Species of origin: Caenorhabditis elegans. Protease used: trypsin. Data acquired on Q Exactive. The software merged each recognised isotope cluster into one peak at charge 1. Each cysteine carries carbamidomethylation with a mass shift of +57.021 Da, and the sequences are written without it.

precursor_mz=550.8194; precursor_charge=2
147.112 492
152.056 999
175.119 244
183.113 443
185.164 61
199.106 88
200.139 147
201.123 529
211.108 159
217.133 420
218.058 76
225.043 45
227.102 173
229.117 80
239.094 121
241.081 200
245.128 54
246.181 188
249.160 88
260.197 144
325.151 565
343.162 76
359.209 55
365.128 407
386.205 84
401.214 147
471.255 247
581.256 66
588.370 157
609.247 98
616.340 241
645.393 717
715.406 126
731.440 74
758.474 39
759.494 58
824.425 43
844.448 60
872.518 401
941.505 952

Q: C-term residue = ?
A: That is lysine (K).

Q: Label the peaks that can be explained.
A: {"147.11": "y1", "260.20": "y2", "588.37": "y5", "645.39": "y6", "758.47": "y7", "872.52": "y8", "229.12": "b2", "343.16": "b3", "211.11": "b2-H2O", "325.15": "b3-H2O", "201.12": "a2", "386.21": "LGSQ internal"}

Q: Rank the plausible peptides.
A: EVNLGSQLLK
Estimated probability: 99%
Runners-up: none

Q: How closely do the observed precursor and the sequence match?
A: The calculated value is m/z 550.8191, and the resulting error is +0.5 ppm.